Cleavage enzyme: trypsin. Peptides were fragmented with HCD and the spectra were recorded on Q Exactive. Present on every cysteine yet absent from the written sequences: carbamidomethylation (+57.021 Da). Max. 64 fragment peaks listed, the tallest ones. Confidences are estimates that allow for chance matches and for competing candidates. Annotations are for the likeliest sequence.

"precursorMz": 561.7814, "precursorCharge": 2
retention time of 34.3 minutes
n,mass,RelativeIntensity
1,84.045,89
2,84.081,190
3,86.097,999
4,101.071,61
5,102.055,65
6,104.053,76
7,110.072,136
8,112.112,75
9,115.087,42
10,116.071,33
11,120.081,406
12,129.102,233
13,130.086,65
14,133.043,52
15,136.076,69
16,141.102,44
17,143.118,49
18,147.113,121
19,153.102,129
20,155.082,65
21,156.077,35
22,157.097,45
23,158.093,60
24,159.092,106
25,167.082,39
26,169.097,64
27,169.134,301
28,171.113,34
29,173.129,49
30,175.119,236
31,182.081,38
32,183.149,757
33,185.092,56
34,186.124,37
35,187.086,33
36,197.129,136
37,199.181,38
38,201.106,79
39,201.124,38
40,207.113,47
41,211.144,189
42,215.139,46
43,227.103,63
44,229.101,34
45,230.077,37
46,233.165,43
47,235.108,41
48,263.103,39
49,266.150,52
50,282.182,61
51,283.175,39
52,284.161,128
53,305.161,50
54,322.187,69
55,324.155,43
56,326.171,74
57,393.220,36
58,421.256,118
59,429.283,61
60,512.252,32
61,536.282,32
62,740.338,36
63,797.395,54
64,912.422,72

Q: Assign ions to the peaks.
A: 86.097 (imm. L/I) | 120.081 (imm. F) | 158.093 (y1-NH3) | 175.119 (y1) | 183.149 (a2) | 211.144 (b2) | 230.077 (DN internal) | 235.108 (FD-CO internal) | 263.103 (FD internal) | 305.161 (y2-NH3) | 322.187 (y2) | 326.171 (b3) | 421.256 (y3) | 536.282 (y4) | 797.395 (y6) | 912.422 (y7)

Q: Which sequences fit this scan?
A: PLDNFDVFR, probability 99%

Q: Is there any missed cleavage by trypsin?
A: No missed sites.